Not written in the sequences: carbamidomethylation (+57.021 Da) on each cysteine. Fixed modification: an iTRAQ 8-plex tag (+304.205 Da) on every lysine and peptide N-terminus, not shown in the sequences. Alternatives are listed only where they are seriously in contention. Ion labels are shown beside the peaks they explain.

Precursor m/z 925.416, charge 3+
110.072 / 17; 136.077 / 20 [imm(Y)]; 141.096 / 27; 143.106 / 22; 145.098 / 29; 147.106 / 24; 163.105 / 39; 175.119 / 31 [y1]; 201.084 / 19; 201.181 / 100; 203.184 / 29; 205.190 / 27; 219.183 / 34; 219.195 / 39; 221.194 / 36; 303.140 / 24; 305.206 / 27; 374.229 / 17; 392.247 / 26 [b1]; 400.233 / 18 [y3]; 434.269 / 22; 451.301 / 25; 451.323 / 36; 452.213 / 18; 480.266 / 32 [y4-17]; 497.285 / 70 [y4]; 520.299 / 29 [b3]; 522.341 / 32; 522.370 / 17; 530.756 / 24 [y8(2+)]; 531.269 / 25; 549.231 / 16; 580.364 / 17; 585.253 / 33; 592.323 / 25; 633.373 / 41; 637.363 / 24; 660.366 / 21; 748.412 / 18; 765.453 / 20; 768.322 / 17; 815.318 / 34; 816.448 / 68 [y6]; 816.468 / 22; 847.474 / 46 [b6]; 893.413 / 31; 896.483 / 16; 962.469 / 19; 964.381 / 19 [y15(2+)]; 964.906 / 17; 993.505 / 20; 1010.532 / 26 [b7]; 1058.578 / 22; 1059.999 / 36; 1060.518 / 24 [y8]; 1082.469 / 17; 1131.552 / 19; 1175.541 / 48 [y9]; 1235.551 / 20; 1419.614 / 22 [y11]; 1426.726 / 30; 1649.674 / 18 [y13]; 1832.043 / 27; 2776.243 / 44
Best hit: SGALVDYDDDEDDEDYRPPQR - almost certain, 99%
Modifications: only the fixed ones
Elemental formula: C109[13C]7H172N31[15N]O47
Theoretical neutral mass: 2773.2258 Da
Share of listed intensity explained: 29%
Bonds covered: 12 of 20
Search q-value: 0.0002
Observed mass: 2773.226 Da
Order taken from the database: G2-A3, L4-D6, E11-D12, E14-D15, Y16-R17, P19-Q20

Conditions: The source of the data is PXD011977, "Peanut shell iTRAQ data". Taxon: Arachis hypogaea. Sample conditions: run type: fraction series; material: shell; extract: high-pH reversed-phase peptide fraction; itraq channels: mixed treatment conditions. Enzyme: trypsin. These spectra were measured on TripleTOF 5600.